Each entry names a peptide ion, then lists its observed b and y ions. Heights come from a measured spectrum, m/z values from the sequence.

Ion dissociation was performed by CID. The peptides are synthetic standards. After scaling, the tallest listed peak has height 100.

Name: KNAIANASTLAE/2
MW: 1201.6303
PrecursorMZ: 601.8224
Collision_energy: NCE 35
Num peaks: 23
219.0975 20 y2
243.1452 2 b2
314.1823 3 b3
332.1816 6 y3
342.1954 1 b7²⁺
427.2664 29 b4
433.2293 10 y4
436.2352 6 b9²⁺
492.7773 29 b10²⁺
498.3035 19 b5
520.2613 27 y5
528.2958 100 b11²⁺
591.2985 6 y6
612.3464 8 b6
683.3835 24 b7
705.3414 13 y7
770.4155 12 b8
776.3785 26 y8
871.4632 21 b9
889.4625 6 y9
960.4996 2 y10
984.5472 70 b10
1055.5844 32 b11

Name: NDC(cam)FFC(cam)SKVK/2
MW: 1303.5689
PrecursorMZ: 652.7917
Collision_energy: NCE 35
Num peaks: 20
230.0771 3 b2
246.1812 7 y2
374.2762 3 y3
390.1078 14 b3
458.2415 2 y7²⁺
461.3082 11 y4
530.2048 3 b8²⁺
537.1762 5 b4
538.2568 100 y8²⁺
579.7390 3 b9²⁺
595.7703 31 y9²⁺
621.3389 31 y5
684.2446 4 b5
768.4073 41 y6
844.2753 3 b6
915.4757 31 y7
931.3073 3 b7
1059.4022 6 b8
1075.5063 16 y8
1158.4707 17 b9

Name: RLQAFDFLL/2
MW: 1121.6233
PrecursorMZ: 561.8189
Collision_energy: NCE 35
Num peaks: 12
245.1860 9 y2
392.2544 3 y3
398.2510 2 b3
439.7296 14 b7²⁺
469.2881 2 b4
496.2716 100 b8²⁺
507.2813 8 y4
616.3566 11 b5
725.3868 2 y6
731.3835 5 b6
878.4519 32 b7
991.5359 13 b8

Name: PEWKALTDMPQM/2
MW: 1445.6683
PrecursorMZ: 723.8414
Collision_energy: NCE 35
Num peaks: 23
227.1026 6 b2
278.1169 3 y2
375.1697 82 y3
413.1819 10 b3
506.2101 33 y4
517.7541 2 y9²⁺
536.7603 2 b9²⁺
541.2769 15 b4
585.2866 4 b10²⁺
610.7938 3 y10²⁺
612.3140 11 b5
621.2371 5 y5
649.3159 44 b11²⁺
675.3151 3 y11²⁺
826.4457 22 b7
835.3688 7 y7
906.4059 13 y8
941.4727 39 b8
1034.5009 6 y9
1072.5132 100 b9
1169.5659 6 b10
1220.5802 12 y10
1297.6245 3 b11

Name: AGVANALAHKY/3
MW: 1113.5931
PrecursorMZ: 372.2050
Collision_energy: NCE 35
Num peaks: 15
129.0659 5 b2
228.1343 5 b3
299.1714 2 b4
310.1761 2 y2
316.1818 1 y5²⁺
351.7003 1 y6²⁺
403.2194 2 b9²⁺
408.7218 11 y7²⁺
444.2403 97 y8²⁺
447.2350 2 y3
467.2669 2 b10²⁺
484.2514 2 b6
493.7745 100 y9²⁺
518.2722 18 y4
522.2853 56 y10²⁺

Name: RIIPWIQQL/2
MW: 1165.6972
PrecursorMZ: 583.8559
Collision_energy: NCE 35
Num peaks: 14
260.1605 7 y2
270.1924 2 b2
383.2765 100 b3
388.2191 10 y3
390.2500 4 b6²⁺
454.2793 5 b7²⁺
480.3293 1 b4
501.3031 5 y4
518.3085 42 b8²⁺
666.4086 8 b5
779.4927 25 b6
784.4352 76 y6
907.5512 19 b7
1035.6099 2 b8

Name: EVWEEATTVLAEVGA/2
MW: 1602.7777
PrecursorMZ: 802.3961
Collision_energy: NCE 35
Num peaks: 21
246.1448 6 y3
375.1874 9 y4
415.1976 6 b3
446.2245 14 y5
544.2402 6 b4
559.3086 100 y6
658.3770 34 y7
673.2828 34 b5
744.3199 63 b6
759.4247 31 y8
845.3676 17 b7
860.4724 20 y9
931.5095 23 y10
946.4153 17 b8
1045.4836 69 b9
1060.5521 6 y11
1158.5677 31 b10
1189.5947 6 y12
1229.6049 23 b11
1358.6475 34 b12
1457.7158 6 b13